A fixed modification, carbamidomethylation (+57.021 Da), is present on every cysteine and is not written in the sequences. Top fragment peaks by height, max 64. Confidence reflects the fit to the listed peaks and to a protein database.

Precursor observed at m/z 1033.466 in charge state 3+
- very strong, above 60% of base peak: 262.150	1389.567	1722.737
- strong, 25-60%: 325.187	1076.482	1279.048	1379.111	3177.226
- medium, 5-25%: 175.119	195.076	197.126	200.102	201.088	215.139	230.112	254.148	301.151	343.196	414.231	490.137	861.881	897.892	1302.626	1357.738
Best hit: ITQAQFEELMNAPVHDYSEFANWDSR
Confidence: 0.90
Chemical formula: C137H196N36O45S
Calculated monoisotopic mass: 3097.3876 Da
Intensity explained: 73%
Cleavages seen: 9 of 25
Protein match: LPS biosynthesis protein WbpG (wbpG, Q9HZ78)
Residues: 329-354
Order taken from the database: I1-T2, F6-E8, L9-A12, P13-H15, D16-D24
Peaks accounted for:
- y1+, 175.119
- b2-H2O+, 197.126
- internal-QA, 200.102
- b2+, 215.139
- internal-TQ, 230.112
- y2+, 262.150
- internal-TQA, 301.151
- b3-H2O+, 325.187
- b3+, 343.196
- b4+, 414.231
- y14++, 861.881
- y18++, 1076.482
- y21++, 1279.048
- y11+, 1389.567
- y14+, 1722.737

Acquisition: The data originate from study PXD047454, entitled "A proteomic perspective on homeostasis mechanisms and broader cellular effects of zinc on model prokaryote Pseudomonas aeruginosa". Sample origin: Pseudomonas aeruginosa PAO1. Recorded for this sample: material: cells; medium: M9 minimal medium; time: 16 h (mid-log phase). Cleavage enzyme: trypsin. The mass spectrometer was Q Exactive.